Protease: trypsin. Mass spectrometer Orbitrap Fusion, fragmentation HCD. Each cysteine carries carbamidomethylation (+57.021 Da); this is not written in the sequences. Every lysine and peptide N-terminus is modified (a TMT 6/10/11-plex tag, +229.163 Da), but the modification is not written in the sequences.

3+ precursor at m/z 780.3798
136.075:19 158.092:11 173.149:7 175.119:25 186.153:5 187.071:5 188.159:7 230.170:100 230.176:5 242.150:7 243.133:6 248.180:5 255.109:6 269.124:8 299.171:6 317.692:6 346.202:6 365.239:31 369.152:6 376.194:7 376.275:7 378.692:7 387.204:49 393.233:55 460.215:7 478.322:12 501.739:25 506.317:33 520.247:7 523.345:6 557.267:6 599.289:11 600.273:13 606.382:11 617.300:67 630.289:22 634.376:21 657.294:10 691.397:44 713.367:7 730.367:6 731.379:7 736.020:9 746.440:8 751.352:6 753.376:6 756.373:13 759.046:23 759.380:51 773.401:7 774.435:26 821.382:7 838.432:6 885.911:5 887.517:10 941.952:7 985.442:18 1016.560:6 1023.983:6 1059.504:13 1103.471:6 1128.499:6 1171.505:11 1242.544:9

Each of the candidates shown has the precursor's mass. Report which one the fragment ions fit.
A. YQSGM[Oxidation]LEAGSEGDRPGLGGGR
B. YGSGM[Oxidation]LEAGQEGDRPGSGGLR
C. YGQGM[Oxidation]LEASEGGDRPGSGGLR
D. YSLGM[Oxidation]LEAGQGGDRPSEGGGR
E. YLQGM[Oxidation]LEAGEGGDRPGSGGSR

Chosen: E (YLQGM[Oxidation]LEAGEGGDRPGSGGSR). Matches among the b and y ions: 2 for A, 2 for B, 2 for C, 2 for D and 14 for E.

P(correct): 99%
Identified fragments: 175.119: y_1, 376.194: y_4, 520.247: y_6, 617.300: y_7, 773.401: y_8, 387.204: y_8²⁺, 501.739: y_11²⁺, 630.289: y_14²⁺, 751.352: y_16²⁺, 393.233: b_1, 506.317: b_2, 634.376: b_3, 691.397: b_4, 838.432: b_5, 158.092: y_1-NH3, 599.289: y_7-H2O, 600.273: y_7-NH3, 756.373: y_8-NH3, 378.692: y_8-NH3²⁺, 985.442: y_11-NH3, 1171.505: y_13-NH3, 1242.544: y_14-NH3, 774.435: b_5-CH4SO, 887.517: b_6-CH4SO, 1016.560: b_7-CH4SO, 365.239: a_1, 478.322: a_2, 606.382: a_3, 759.046: precursor-CH4SO³⁺, 187.071: int. GE, 242.150: int. LQ, 243.133: int. LE, 299.171: int. LQG, 136.075: Imm-Y, 230.170: tag ion, 759.380: precursor-CH4SO³⁺ isotope